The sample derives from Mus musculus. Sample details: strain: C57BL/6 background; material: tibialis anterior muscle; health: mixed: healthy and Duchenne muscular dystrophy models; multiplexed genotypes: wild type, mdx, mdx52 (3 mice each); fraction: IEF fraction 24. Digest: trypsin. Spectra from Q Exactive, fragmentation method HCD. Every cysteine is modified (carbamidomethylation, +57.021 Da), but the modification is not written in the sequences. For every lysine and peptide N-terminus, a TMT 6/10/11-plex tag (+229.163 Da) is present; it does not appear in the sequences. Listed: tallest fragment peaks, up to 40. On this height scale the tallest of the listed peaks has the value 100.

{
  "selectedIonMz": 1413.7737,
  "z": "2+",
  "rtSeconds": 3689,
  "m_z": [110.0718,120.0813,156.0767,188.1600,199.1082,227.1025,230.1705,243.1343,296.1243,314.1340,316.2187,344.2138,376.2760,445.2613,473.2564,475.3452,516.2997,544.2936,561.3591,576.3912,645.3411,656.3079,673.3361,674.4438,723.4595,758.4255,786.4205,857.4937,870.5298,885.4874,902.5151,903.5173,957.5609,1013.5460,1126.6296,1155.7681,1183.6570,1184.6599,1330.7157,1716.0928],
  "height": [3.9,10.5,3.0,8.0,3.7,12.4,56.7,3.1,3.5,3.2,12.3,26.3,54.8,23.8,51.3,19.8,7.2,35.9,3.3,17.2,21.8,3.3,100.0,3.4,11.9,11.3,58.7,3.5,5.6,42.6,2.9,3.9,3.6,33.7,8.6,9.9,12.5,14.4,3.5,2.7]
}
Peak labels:
376.2760: y1 +K
475.3452: y2 +V
576.3912: y3 +T
723.4595: y4 +F
870.5298: y5 +F
957.5609: y6 +S
1183.6570: y8 +PE
1330.7157: y9 +F
344.2138: b1 +N
473.2564: b2 +E
544.2936: b3 +A
673.3361: b4 +E
786.4205: b5 +L
885.4874: b6 +V
1013.5460: b7 +Q
1126.6296: b8 +L
656.3079: b4-NH3
316.2187: a1
445.2613: a2
516.2997: a3
645.3411: a4
758.4255: a5
857.4937: a6
199.1082: PE-CO internal
227.1025: PE internal
243.1343: EL internal
296.1243: PES-H2O internal
314.1340: PES internal
120.0813: imm(F)
230.1705: tag ion
1184.6599: y8 M+1
First choice: NEAELVQLIEQFPESFFTVK (confident)
PTMs: only the fixed ones
Elemental formula: C126[13C]8H206N26[15N]2O38
Explained intensity: 94%
Bond coverage: 16 of 19
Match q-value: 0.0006
Protein: Transcription termination factor 2, mitochondrial (Mterf2, Q8BKY8)
Location: 125-144
Organism: Mus musculus
Neutral mass: 2825.533 Da
Order taken from the database: I9-Q11, P13-E14